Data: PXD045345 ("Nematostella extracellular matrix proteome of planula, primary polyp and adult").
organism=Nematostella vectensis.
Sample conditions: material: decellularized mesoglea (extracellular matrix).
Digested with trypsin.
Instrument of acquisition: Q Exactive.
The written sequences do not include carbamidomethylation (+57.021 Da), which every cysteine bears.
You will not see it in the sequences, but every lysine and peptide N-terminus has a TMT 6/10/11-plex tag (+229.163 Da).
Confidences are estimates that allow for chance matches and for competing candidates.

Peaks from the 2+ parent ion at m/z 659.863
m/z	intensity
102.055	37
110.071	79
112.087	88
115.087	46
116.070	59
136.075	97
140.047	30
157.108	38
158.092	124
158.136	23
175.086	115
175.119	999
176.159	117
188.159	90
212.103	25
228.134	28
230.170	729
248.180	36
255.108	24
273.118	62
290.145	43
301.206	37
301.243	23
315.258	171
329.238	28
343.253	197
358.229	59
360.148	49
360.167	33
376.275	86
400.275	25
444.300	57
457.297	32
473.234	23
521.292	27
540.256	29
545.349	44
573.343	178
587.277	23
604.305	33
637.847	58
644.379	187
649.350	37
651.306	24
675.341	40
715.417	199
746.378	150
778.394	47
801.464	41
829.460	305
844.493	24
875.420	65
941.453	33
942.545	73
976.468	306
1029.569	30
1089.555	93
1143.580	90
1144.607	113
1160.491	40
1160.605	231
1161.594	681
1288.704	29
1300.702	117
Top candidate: LTEAANLSDR (firm)
Molecular formula: C52[13C]4H96N15[15N]O20
Matched intensity: 63%
Cleavages seen: 9 of 9
From protein: Uncharacterized protein (NEMVEDRAFT_v1g221291, A7T2A8)
Taxon: Nematostella vectensis
Precursor neutral mass: 1317.711 Da
Residues whose order the peaks leave open: none
Annotated peaks: y1 = 175.12, y2 = 290.15, y5 = 604.31, y6 = 675.34, y7 = 746.38, y8 = 875.42, y9 = 976.47, b1 = 343.25, b2 = 444.30, b3 = 573.34, b4 = 644.38, b5 = 715.42, b6 = 829.46, b7 = 942.55, b8 = 1029.57, b9 = 1144.61, y1-H2O = 157.11, y1-NH3 = 158.09, y2-NH3 = 273.12, y3-NH3 = 360.15, y4-NH3 = 473.23, y5-NH3 = 587.28, a1 = 315.26, a3 = 545.35, a6 = 801.46, int(NL) = 228.13, imm E = 102.06, imm R-NH3 = 112.09, tag ion = 230.17